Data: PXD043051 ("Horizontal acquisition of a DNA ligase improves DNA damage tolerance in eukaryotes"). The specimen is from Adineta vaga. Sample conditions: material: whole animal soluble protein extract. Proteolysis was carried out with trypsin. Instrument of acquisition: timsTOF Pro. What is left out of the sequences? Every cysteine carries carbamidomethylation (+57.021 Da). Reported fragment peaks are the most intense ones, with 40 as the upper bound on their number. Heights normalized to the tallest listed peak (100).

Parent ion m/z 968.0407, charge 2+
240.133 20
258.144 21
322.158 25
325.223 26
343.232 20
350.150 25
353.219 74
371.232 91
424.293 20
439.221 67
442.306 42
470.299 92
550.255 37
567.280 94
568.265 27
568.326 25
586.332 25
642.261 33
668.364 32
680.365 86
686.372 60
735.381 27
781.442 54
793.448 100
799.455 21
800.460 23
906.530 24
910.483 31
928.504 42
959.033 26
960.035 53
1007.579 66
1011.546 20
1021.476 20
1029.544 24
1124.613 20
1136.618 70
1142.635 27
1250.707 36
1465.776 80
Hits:
1) GLSLVDTLETLIIQYEK	99%
Modifications: none
Share of listed intensity explained: 79%
Observed mass: 1934.067 Da
Marked peaks:
- 439.221: y3
- 567.280: y4
- 680.365: y5
- 793.448: y6
- 906.530: y7
- 1007.579: y8
- 1136.618: y9
- 1465.776: y12
- 258.144: b3
- 371.232: b4
- 470.299: b5
- 686.372: b7
- 799.455: b8
- 928.504: b9
- 1029.544: b10
- 1142.635: b11
- 550.255: y4-NH3
- 240.133: b3-H2O
- 353.219: b4-H2O
- 668.364: b7-H2O
- 781.442: b8-H2O
- 910.483: b9-H2O
- 1011.546: b10-H2O
- 1124.613: b11-H2O
- 343.232: a4
- 442.306: a5
- 959.033: prec-H2O^2